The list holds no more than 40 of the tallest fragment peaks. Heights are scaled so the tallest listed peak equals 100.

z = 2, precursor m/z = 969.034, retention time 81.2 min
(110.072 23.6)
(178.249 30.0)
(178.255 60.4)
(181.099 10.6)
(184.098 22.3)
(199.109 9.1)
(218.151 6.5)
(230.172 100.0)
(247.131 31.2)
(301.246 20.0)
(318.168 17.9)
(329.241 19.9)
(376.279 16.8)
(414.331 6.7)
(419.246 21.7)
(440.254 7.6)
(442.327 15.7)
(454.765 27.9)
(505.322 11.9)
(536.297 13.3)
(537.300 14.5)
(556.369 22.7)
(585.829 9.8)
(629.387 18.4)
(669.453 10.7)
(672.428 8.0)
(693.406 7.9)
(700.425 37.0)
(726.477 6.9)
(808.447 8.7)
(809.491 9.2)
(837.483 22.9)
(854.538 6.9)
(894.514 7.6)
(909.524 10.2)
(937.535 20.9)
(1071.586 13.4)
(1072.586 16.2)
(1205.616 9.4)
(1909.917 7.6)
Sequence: (tmt)-VLNLGQEM(ox)NSTEK(tmt) (0.99)
Modifications: a TMT 6/10/11-plex tag on the N-terminus, oxidation on M8 and a TMT 6/10/11-plex tag on K13
Chemical formula: C76[13C]8H143N19[15N]2O28S
Calculated monoisotopic mass: 1936.0341 Da
From protein: Beta-lactamase domain protein (Dhaf_1013, B8FYI6)
Taxon: Desulfitobacterium hafniense
Neutral mass: 1936.053 Da
Residues the ladder does not order: E7-N9, S10-T11
Ion assignments:
(110.072 23.6) unassigned
(178.249 30.0) unassigned
(178.255 60.4) unassigned
(181.099 10.6) unassigned
(184.098 22.3) unassigned
(199.109 9.1) unassigned
(218.151 6.5) unassigned
(230.172 100.0) whole tag
(247.131 31.2) unassigned
(301.246 20.0) a1
(318.168 17.9) unassigned
(329.241 19.9) b1
(376.279 16.8) y1
(414.331 6.7) a2
(419.246 21.7) unassigned
(440.254 7.6) unassigned
(442.327 15.7) b2
(454.765 27.9) unassigned
(505.322 11.9) y2
(536.297 13.3) unassigned
(537.300 14.5) unassigned
(556.369 22.7) b3
(585.829 9.8) unassigned
(629.387 18.4) unassigned
(669.453 10.7) b4
(672.428 8.0) unassigned
(693.406 7.9) y4
(700.425 37.0) unassigned
(726.477 6.9) b5
(808.447 8.7) unassigned
(809.491 9.2) unassigned
(837.483 22.9) unassigned
(854.538 6.9) b6
(894.514 7.6) unassigned
(909.524 10.2) unassigned
(937.535 20.9) unassigned
(1071.586 13.4) unassigned
(1072.586 16.2) unassigned
(1205.616 9.4) unassigned
(1909.917 7.6) unassigned

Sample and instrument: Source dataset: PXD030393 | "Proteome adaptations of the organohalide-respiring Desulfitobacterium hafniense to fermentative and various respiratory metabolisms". The origin of the sample is Desulfitobacterium hafniense DCB-2. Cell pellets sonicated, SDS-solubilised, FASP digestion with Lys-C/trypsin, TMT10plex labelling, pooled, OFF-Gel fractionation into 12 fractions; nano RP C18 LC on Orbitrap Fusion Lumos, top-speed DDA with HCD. Sample details: strain: DCB-2; material: cells; extract: OFF-Gel peptide fraction; fraction: 02. Cleavage enzyme: trypsin. Tandem mass spectra were obtained on Orbitrap Fusion Lumos by means of HCD fragmentation.